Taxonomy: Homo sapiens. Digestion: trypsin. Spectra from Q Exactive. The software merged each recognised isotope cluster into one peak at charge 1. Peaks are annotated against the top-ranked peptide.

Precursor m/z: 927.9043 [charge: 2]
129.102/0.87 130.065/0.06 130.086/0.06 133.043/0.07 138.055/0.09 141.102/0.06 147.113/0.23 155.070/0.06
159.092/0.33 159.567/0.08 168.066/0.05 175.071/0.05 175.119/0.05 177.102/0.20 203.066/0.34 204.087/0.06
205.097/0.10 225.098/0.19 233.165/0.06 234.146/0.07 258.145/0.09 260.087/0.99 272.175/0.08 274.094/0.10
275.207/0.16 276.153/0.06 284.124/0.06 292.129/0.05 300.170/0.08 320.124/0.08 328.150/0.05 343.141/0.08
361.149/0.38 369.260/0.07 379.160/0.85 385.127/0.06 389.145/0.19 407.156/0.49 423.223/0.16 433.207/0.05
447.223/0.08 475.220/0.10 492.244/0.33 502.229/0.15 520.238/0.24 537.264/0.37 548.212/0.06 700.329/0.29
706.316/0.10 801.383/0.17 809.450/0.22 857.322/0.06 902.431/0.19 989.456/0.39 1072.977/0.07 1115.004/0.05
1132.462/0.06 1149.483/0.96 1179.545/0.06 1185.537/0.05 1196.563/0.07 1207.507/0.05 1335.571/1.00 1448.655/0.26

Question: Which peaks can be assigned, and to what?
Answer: 147.113 (y1+ +K) | 276.153 (y2+ +E) | 423.223 (y3+ +F) | 537.264 (y4+ +N) | 700.329 (y5+ +Y) | 801.383 (y6+ +T) | 902.431 (y7+ +T) | 989.456 (y8+ +S) | 1149.483 (y9+ +C[+57.0215]) | 1335.571 (y10+ +W) | 1448.655 (y11+ +L) | 203.066 (b2+ +SD) | 260.087 (b3+ +G) | 407.156 (b4+ +F) | 520.238 (b5+ +L) | 706.316 (b6+ +W) | 129.102 (y1-H2O+) | 130.086 (y1-NH3+) | 258.145 (y2-H2O+) | 1132.462 (y9-NH3+) | 389.145 (b4-H2O+) | 502.229 (b5-H2O+) | 175.071 (a2+) | 379.160 (a4+) | 492.244 (a5+) | 177.102 (int(GF-CO)) | 205.097 (int(GF)) | 272.175 (int(LW-CO)) | 300.170 (int(LW)) | 320.124 (int(DGF)) | 433.207 (int(DGFL)) | 133.043 (immonium C(cam)) | 159.092 (immonium W)

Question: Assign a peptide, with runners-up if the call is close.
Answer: SDGFLWC[+57.0215]STTYNFEK (99%)

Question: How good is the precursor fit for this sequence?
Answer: Using the theoretical m/z of 927.9038, one obtains an error of +0.5 ppm.